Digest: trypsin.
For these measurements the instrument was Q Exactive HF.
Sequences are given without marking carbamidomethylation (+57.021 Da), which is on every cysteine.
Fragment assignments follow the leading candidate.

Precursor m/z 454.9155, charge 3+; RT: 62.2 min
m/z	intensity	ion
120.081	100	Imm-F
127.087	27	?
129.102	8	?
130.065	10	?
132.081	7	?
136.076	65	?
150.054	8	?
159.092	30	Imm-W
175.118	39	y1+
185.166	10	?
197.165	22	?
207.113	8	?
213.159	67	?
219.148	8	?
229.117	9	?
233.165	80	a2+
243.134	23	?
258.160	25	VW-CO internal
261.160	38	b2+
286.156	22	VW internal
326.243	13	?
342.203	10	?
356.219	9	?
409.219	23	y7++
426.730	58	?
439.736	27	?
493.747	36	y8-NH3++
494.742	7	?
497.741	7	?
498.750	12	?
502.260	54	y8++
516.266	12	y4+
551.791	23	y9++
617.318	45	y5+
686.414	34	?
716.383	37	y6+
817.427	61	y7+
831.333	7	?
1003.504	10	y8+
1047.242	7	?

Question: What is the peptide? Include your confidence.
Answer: LFVWTVTHGFR
Probability correct: 0.99
Close rivals: -

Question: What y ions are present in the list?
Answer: y1, y4, y5, y6, y7, y8 and y9.

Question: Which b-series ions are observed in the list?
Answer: b2.

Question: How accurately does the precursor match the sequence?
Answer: By calculation the m/z is 454.9154, which means an error of +0.2 ppm.